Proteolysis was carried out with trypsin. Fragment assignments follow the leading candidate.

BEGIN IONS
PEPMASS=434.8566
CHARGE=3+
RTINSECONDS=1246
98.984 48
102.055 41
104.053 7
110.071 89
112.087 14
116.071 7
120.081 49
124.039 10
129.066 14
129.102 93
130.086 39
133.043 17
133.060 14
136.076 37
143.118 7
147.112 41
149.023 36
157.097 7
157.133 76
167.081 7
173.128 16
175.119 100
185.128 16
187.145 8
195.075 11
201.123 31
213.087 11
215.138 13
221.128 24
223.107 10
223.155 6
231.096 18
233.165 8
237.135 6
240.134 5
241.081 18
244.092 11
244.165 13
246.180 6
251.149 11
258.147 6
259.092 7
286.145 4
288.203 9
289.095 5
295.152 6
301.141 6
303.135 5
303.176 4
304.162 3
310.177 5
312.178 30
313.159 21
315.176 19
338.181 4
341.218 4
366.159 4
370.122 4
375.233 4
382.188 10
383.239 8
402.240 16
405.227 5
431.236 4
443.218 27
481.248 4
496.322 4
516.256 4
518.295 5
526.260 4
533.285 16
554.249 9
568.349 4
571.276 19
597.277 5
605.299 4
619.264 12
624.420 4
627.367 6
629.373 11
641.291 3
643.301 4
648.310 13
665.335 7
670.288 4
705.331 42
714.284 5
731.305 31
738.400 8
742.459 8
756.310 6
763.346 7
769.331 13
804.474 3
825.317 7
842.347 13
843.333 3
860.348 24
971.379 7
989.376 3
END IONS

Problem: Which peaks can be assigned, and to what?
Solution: 175.119 (y1 +R); 312.178 (y2 +H); 571.276 (y4 +QM); 286.145 (y4(2+)); 731.305 (y5 +C[Carbamidomethyl]); 366.159 (y5(2+)); 989.376 (y7 +EE); 185.128 (b2 +AL); 443.218 (b4 +EE); 860.348 (b7 +EC[Carbamidomethyl]Q); 295.152 (y2-NH3); 971.379 (y7-H2O); 554.249 (b5-H2O); 714.284 (b6-H2O); 842.347 (b7-H2O); 843.333 (b7-NH3); 157.133 (a2); 102.055 (Imm-E); 104.053 (Imm-M); 110.071 (Imm-H); 112.087 (Imm-R-NH3); 133.043 (Imm-C(cam))

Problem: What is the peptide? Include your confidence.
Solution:
* ALEEEC[Carbamidomethyl]QMHR 99%

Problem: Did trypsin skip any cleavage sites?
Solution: None were missed.

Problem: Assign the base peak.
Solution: The m/z 175.119 peak is y1, meaning the last residue (R), charge 1+.

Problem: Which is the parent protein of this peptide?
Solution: Spectrin beta chain (A0A3Q0KNV9), residues 686 to 695.